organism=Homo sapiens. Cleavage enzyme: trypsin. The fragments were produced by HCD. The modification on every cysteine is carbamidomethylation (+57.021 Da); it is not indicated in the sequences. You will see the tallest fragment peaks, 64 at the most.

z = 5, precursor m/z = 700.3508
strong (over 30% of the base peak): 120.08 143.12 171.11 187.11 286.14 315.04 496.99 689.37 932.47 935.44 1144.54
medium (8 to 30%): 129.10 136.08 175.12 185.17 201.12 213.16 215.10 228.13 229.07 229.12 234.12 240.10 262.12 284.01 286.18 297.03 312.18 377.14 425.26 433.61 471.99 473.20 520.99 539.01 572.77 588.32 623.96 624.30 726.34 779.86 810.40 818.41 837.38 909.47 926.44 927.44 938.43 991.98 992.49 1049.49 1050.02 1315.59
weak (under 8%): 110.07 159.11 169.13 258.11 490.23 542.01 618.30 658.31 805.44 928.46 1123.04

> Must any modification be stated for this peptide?
No, nothing to report.

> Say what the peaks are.
  110.07 immonium H
  120.08 immonium F
  136.08 immonium Y
  143.12 a2
  159.11 internal VS-CO
  171.11 b2
  175.12 y1
  185.17 internal VI-CO
  187.11 internal VS
  201.12 internal ID-CO
  213.16 internal VI
  215.10 internal DV
  228.13 internal QV
  229.12 internal ID
  234.12 internal NF-CO
  240.10 internal EQ-H2O
  258.11 internal EQ
  262.12 internal NF
  286.14 b3
  286.18 internal VSV
  312.18 y2
  377.14 internal NFD
  425.26 y3
  490.23 internal INFD
  572.77 y9^2
  588.32 y4
  623.96 y16^3
  624.30 b6-H2O
  658.31 y11^2
  689.37 y5
  779.86 y13^2
  810.40 b8-H2O
  818.41 y6
  837.38 y14^2
  909.47 b9-H2O
  926.44 y16-H2O^2
  932.47 y7
  935.44 y16^2
  991.98 y17^2
  992.49 y17^2+i
  1049.49 y18^2
  1123.04 y19^2
  1144.54 y9
  1315.59 y11

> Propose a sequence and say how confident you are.
GIDVEQVSVVINFDLPVDKDGNPDNETYLHR (99%)